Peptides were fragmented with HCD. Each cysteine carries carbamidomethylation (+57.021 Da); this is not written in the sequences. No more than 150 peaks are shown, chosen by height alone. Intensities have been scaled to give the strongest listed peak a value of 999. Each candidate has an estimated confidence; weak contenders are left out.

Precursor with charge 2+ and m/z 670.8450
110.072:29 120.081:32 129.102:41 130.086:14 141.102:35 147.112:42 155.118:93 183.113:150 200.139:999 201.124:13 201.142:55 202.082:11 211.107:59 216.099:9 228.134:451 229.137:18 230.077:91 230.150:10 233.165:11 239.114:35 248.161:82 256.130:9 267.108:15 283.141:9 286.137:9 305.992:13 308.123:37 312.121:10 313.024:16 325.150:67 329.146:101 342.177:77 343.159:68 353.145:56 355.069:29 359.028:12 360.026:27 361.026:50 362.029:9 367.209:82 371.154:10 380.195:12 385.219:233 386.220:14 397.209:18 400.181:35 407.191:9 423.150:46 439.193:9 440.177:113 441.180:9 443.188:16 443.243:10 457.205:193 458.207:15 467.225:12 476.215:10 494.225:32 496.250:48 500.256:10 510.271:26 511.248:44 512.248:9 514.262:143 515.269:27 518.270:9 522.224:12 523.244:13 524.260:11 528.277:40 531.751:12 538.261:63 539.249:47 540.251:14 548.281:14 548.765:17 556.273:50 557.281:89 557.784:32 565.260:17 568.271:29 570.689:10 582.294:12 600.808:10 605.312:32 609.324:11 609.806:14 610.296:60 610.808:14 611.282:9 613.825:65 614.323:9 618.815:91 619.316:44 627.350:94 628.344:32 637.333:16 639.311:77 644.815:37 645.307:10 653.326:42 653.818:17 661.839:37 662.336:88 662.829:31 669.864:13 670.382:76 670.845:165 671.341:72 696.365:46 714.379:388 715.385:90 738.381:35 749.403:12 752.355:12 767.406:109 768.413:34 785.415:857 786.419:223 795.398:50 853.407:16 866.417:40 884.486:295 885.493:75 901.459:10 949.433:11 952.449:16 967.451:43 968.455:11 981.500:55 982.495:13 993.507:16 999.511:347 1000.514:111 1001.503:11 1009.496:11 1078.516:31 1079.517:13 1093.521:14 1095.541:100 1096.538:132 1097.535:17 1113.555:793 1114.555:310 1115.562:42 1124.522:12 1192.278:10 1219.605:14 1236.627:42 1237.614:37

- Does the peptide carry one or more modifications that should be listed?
  None.

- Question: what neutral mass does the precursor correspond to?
  First m/z − 1.00728, then × 2: 1339.675 Da.

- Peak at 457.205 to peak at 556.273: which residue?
  The step is 99.068; valine (V) has residue mass 99.068 and matches it.

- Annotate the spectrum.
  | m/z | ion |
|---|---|
| 147.112 | y1 |
| 248.161 | y2 |
| 385.219 | y3 |
| 514.262 | y4 |
| 627.350 | y5 |
| 714.379 | y6 |
| 785.415 | y7 |
| 884.486 | y8 |
| 999.511 | y9 |
| 500.256 | y9 2+ |
| 1113.555 | y10 |
| 557.281 | y10 2+ |
| 613.825 | y11 2+ |
| 228.134 | b2 |
| 342.177 | b3 |
| 457.205 | b4 |
| 556.273 | b5 |
| 1093.521 | b10 |
| 129.102 | y1-H2O |
| 130.086 | y1-NH3 |
| 230.150 | y2-H2O |
| 367.209 | y3-H2O |
| 496.250 | y4-H2O |
| 696.365 | y6-H2O |
| 767.406 | y7-H2O |
| 981.500 | y9-H2O |
| 1095.541 | y10-H2O |
| 1096.538 | y10-NH3 |
| 548.281 | y10-H2O 2+ |
| 548.765 | y10-NH3 2+ |
| 605.312 | y11-NH3 2+ |
| 211.107 | b2-NH3 |
| 325.150 | b3-NH3 |
| 439.193 | b4-H2O |
| 440.177 | b4-NH3 |
| 538.261 | b5-H2O |
| 539.249 | b5-NH3 |
| 200.139 | a2 |
| 528.277 | a5 |
| 661.839 | parent-H2O 2+ |
| 662.336 | parent-NH3 2+ |
| 670.845 | parent 2+ |
| 183.113 | int. SL-H2O |
| 201.124 | int. SL |
| 202.082 | int. ND-CO |
| 230.077 | int. ND |
| 239.114 | int. HT |
| 267.108 | int. EH |
| 329.146 | int. NDV |
| 343.159 | int. LND |
| 380.195 | int. LEH |
| 400.181 | int. NDVA |
| 467.225 | int. SLEH |
| 110.072 | H immonium |
| 201.142 | a2 M+1 |
| 229.137 | b2 M+1 |
| 386.220 | y3 M+1 |
| 441.180 | b4-NH3 M+1 |
| 458.207 | b4 M+1 |
| 515.269 | y4 M+1 |
| 540.251 | b5-NH3 M+1 |
| 557.784 | y10 2+ M+1 |
| 614.323 | y11 2+ M+1 |
| 671.341 | parent 2+ M+1 |
| 715.385 | y6 M+1 |
| 768.413 | y7-H2O M+1 |
| 786.419 | y7 M+1 |
| 885.493 | y8 M+1 |
| 982.495 | y9-H2O M+1 |
| 1000.514 | y9 M+1 |
| 1097.535 | y10-NH3 M+1 |
| 1114.555 | y10 M+1 |
| 1115.562 | y10 M+2 |

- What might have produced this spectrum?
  {"NLNDVASLEHTK": "99%"}